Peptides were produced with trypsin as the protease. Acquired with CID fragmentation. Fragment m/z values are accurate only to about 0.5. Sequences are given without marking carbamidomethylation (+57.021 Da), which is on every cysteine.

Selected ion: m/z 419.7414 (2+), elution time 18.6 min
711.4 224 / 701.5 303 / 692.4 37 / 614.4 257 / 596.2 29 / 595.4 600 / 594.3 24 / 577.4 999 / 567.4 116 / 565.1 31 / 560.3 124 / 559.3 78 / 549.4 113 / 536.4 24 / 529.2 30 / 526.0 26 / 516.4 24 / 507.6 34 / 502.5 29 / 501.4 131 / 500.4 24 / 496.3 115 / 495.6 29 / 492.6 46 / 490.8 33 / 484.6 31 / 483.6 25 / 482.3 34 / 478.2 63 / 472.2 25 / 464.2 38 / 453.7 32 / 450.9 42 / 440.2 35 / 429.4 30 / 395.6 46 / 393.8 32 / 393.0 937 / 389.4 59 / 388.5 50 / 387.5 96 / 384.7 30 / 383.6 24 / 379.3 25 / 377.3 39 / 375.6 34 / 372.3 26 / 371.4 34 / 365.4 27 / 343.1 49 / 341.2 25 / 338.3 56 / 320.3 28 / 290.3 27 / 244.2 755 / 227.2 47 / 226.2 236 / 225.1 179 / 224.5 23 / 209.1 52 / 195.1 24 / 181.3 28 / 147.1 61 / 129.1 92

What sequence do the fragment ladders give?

Given a precursor m/z of 419.7414 and a charge of 2+, the neutral mass equals 837.468 Da.

Take water plus a proton (19.018) as the start and read the y series from the C-terminus:
y1 147.1: +128.1 = K/Q
y2 244.2: +97.1 = P
y? 501.4: +257.2 = tentatively A + W, or C(+57.02) + P, or E + K/Q, or R + T, order unknown
y? 614.4: +113.0 = L/I
y? 701.5: +87.1 = S
From the last y ion to the whole peptide (MH+): 137.0 = H

b ions read from the N-terminal end; the starting point is a proton (1.007):
b2 225.1: +224.1 = tentatively H + S, order unknown
b3 338.3: +113.2 = L/I
b5 496.3: +158.0 = tentatively A + S, or G + T, order unknown
b6 595.4: +99.1 = V
b7 692.4: +97.0 = P
Final b -> MH+ less water: 128.1 = K/Q

Putting the steps together: HSL{158.0}VP(K/Q). This is not a full sequence. Read L as L or I.

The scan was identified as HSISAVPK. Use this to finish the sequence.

158.0 Da is SA, whose residues add up to 158.069.
The whole peptide comes to 837.471 Da, against 837.468 measured.

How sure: high
Peak identities: 129.1 (y1-H2O), 147.1 (y1), 225.1 (b2), 226.2 (y2-H2O), 244.2 (y2), 338.3 (b3), 478.2 (b5-H2O), 496.3 (b5), 501.4 (y5), 502.5 (y5 iso1), 567.4 (a6), 577.4 (b6-H2O), 595.4 (b6), 596.2 (b6 iso1), 614.4 (y6), 692.4 (b7), 701.5 (y7)